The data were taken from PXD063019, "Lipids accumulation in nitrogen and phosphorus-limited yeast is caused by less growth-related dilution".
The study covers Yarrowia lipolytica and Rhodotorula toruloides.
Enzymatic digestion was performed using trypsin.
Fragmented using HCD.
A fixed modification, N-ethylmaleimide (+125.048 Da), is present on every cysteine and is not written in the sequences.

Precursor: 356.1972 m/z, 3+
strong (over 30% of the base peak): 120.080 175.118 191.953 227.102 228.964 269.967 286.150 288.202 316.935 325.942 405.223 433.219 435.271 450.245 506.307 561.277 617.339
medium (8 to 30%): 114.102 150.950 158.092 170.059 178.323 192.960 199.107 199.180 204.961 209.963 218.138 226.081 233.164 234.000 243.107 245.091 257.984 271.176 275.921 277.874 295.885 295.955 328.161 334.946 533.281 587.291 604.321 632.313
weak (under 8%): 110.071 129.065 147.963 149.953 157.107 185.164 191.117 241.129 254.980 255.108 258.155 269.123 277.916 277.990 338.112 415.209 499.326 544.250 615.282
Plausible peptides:
- REFQAFIR (almost certain)
Molecular formula: C49H75N15O12
Precursor mass error: -2.1 ppm
Intensity explained: 49%
Measured neutral mass: 1065.570 Da
Residues the ladder does not order: R1-E2
Annotation: 120.080 (imm(F)), 157.107 (y1-18), 158.092 (y1-17), 175.118 (y1), 218.138 (y3^2), 258.155 (a2), 269.123 (b2-17), 271.176 (y2-17), 286.150 (b2), 288.202 (y2), 405.223 (a3), 415.209 (b3-18), 433.219 (b3), 435.271 (y3), 506.307 (y4), 533.281 (a4), 544.250 (b4-17), 561.277 (b4), 604.321 (a5), 615.282 (b5-17), 617.339 (y5-17), 632.313 (b5)